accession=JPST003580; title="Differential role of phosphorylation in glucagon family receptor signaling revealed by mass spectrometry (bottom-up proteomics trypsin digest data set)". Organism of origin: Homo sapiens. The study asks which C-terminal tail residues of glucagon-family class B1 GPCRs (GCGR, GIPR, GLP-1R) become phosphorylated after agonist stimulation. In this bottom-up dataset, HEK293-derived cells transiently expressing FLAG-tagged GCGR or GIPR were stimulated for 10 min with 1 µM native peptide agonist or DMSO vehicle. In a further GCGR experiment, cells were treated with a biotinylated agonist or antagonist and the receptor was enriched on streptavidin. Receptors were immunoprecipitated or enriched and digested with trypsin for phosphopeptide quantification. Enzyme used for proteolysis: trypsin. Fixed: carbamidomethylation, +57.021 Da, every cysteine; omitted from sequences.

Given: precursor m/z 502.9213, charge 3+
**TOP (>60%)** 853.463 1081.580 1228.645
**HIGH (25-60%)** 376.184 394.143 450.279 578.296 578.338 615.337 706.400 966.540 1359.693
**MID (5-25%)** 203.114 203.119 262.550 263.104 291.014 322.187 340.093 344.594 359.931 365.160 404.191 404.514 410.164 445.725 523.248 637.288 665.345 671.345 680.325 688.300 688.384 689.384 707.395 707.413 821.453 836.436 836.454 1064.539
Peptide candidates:
1. FMFDLFQQFRK, 99%
Calculated mass: 1505.7489 Da; Precursor error: -4.6 ppm; Share of listed intensity explained: 65%; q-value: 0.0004; Precursor neutral mass: 1505.742 Da; Order taken from the database: F9-K11
Peak identities: {"376.18": "internal-FDL", "394.14": "internal-MFD", "404.19": "internal-FQQ", "450.28": "y3", "578.34": "y4", "671.35": "y10-H2O++", "689.38": "y5-NH3", "706.40": "y5", "836.44": "y6-NH3", "853.46": "y6", "966.54": "y7", "1064.54": "y8-NH3", "1081.58": "y8", "1228.65": "y9", "1359.69": "y10"}